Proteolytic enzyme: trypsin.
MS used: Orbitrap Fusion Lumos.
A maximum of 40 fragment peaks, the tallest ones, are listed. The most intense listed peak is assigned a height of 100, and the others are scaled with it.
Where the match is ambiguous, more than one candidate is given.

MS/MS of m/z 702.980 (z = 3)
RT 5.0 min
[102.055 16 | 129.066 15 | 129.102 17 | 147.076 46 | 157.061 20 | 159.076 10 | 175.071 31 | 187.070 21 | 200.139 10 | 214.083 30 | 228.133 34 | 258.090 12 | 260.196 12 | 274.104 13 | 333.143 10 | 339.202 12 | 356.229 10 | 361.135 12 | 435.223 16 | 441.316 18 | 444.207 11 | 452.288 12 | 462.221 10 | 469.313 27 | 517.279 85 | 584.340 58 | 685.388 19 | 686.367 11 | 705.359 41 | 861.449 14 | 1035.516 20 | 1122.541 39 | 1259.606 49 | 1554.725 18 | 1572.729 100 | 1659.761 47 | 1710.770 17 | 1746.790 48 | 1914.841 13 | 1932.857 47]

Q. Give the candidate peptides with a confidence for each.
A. SSGESSPSEHSSSGVSTPC[Carbamidomethyl]LK (confidence 99%)

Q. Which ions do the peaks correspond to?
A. 102.06 imm. E | 129.10 y1-H2O | 147.08 a2 | 157.06 b2-H2O | 159.08 internal GE-CO | 175.07 b2 | 187.07 internal GE | 214.08 b3-H2O | 258.09 internal PC[Carbamidomethyl] | 260.20 y2 | 274.10 internal SGE | 333.14 a4 | 361.14 b4 | 517.28 y4 | 705.36 y6 | 861.45 y8 | 1035.52 y10 | 1122.54 y11 | 1259.61 y12 | 1554.73 y15-H2O | 1572.73 y15 | 1659.76 y16 | 1746.79 y17 | 1914.84 y19-H2O | 1932.86 y19

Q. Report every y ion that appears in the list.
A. y2, y4, y6, y8, y10, y11, y12, y15, y16, y17 and y19.

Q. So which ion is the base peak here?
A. m/z 1572.729: y15, the last 15 residues (PSEHSSSGVSTPCLK), charge 1+.